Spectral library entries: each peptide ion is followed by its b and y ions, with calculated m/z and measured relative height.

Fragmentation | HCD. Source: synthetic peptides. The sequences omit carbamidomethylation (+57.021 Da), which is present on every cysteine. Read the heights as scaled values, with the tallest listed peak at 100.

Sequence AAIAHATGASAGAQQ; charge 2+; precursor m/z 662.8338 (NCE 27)
143.08 2 (b2+)
147.08 100 (y1+)
256.17 5 (b3+)
275.14 61 (y2+)
327.20 2 (b4+)
346.17 12 (y3+)
382.71 1 (b9++)
403.19 19 (y4+)
426.22 7 (b10++)
461.74 9 (b11++)
464.26 15 (b5+)
474.23 14 (y5+)
490.25 71 (b12++)
525.77 28 (b13++)
535.30 23 (b6+)
561.26 15 (y6+)
589.80 11 (b14++)
591.80 1 (y13++)
632.30 2 (y7+)
636.35 23 (b7+)
689.32 4 (y8+)
693.37 11 (b8+)
764.40 50 (b9+)
790.37 2 (y9+)
851.44 30 (b10+)
861.41 1 (y10+)
922.47 31 (b11+)
979.50 53 (b12+)
998.47 2 (y11+)
1050.53 96 (b13+)
1069.50 4 (y12+)
1178.59 67 (b14+)
1182.59 1 (y13+)

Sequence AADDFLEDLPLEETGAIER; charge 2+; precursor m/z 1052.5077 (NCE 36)
143.08 11 (b2+)
175.12 22 (y1+)
258.11 7 (b3+)
304.16 5 (y2+)
373.14 16 (b4+)
417.25 4 (y3+)
488.28 4 (y4+)
520.20 11 (b5+)
545.30 8 (y5+)
633.29 3 (b6+)
646.35 17 (y6+)
775.39 17 (y7+)
904.44 6 (y8+)
1017.52 6 (y9+)
1114.57 100 (y10+)
1227.66 29 (y11+)
1342.68 21 (y12+)
1471.73 14 (y13+)
1584.81 7 (y14+)

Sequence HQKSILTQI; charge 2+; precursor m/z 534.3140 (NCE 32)
132.10 24 (y1+)
260.16 46 (y2+)
266.12 100 (b2+)
297.67 5 (b5++)
354.21 15 (b6++)
361.21 29 (y3+)
394.22 23 (b3+)
404.74 25 (b7++)
468.77 54 (b8++)
474.29 3 (y4+)
481.25 11 (b4+)
594.34 44 (b5+)
707.42 99 (b6+)
802.50 16 (y7+)
808.47 57 (b7+)
930.56 11 (y8+)
936.53 16 (b8+)

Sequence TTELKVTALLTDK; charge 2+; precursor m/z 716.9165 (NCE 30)
147.11 44 (y1+)
203.10 32 (b2+)
262.14 36 (y2+)
332.15 58 (b3+)
363.19 41 (y3+)
445.23 24 (b4+)
476.27 22 (y4+)
494.81 11 (y9++)
551.35 16 (y10++)
589.36 15 (y5+)
615.87 20 (y11++)
643.86 5 (b12++)
660.39 15 (y6+)
666.39 20 (y12++)
672.39 18 (b6+)
761.44 56 (y7+)
773.44 6 (b7+)
844.48 12 (b8+)
860.51 100 (y8+)
957.56 16 (b9+)
988.60 52 (y9+)
1070.65 9 (b10+)
1101.69 27 (y10+)
1230.73 17 (y11+)
1286.72 7 (b12+)

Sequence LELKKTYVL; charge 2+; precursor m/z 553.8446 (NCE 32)
132.10 25 (y1+)
231.17 24 (y2+)
243.13 100 (b2+)
356.22 8 (b3+)
432.78 28 (y7++)
438.76 5 (b7++)
488.30 35 (b8++)
497.30 16 (y8++)
612.41 8 (b5+)
623.38 21 (y5+)
713.46 8 (b6+)
751.47 29 (y6+)
864.56 41 (y7+)
876.52 21 (b7+)
975.59 18 (b8+)
993.60 11 (y8+)

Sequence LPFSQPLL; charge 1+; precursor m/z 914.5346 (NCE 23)
211.14 3 (b2+)
245.19 1 (y2+)
342.24 17 (y3+)
358.21 3 (b3+)
445.24 3 (b4+)
470.30 5 (y4+)
557.33 3 (y5+)
573.30 100 (b5+)
670.36 5 (b6+)
704.40 2 (y6+)
783.44 20 (b7+)
801.45 8 (y7+)

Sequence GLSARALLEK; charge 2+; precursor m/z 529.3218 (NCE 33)
147.11 68 (y1+)
171.11 18 (b2+)
258.14 54 (b3+)
276.16 31 (y2+)
278.66 1 (b6++)
329.18 1 (b4+)
335.21 5 (b7++)
389.24 15 (y3+)
391.75 2 (b8++)
400.75 2 (y7++)
444.27 15 (y8++)
456.27 1 (b9++)
485.28 9 (b5+)
500.81 8 (y9++)
502.32 2 (y4+)
556.32 12 (b6+)
573.36 5 (y5+)
669.40 61 (b7+)
729.46 4 (y6+)
782.49 95 (b8+)
800.50 10 (y7+)
887.53 48 (y8+)
911.53 100 (b9+)

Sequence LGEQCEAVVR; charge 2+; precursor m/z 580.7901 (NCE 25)
171.11 24 (b2+)
175.12 32 (y1+)
274.19 43 (y2+)
300.16 27 (b3+)
367.19 6 (y6++)
373.26 29 (y3+)
428.21 27 (b4+)
431.22 35 (y7++)
444.29 35 (y4+)
495.74 26 (y8++)
524.25 33 (y9++)
573.34 47 (y5+)
588.24 9 (b5+)
717.29 6 (b6+)
733.37 100 (y6+)
788.32 7 (b7+)
861.42 52 (y7+)
887.39 9 (b8+)
986.46 9 (b9+)
990.47 13 (y8+)
1047.49 46 (y9+)

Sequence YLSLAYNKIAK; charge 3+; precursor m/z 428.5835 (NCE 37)
147.11 65 (y1+)
218.15 69 (y2+)
277.15 31 (b2+)
331.23 55 (y3+)
364.19 10 (b3+)
368.72 17 (y6++)
404.24 28 (y7++)
459.33 39 (y4+)
460.78 9 (y8++)
504.30 6 (y9++)
573.37 52 (y5+)
736.44 74 (y6+)
807.47 100 (y7+)
920.56 10 (y8+)
1007.59 9 (y9+)

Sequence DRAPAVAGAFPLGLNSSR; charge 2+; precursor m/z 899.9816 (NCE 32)
175.12 12 (y1+)
262.15 2 (y2+)
272.14 12 (b2+)
343.17 5 (b3+)
349.18 2 (y3+)
405.22 2 (b9++)
463.23 2 (y4+)
511.26 1 (b5+)
527.28 1 (b11++)
610.33 2 (b6+)
633.33 3 (y6+)
681.37 2 (b7+)
728.90 3 (y15++)
809.43 6 (b9+)
842.47 100 (y17++)
843.47 13 (y8+)
956.49 13 (b10+)
990.54 6 (y9+)
1061.57 3 (y10+)
1118.60 11 (y11+)
1166.63 4 (b12+)
1189.63 15 (y12+)
1223.65 2 (b13+)
1288.70 6 (y13+)
1336.74 3 (b14+)
1359.74 3 (y14+)
1450.78 2 (b15+)
1456.79 15 (y15+)
1527.83 11 (y16+)
1624.84 3 (b17+)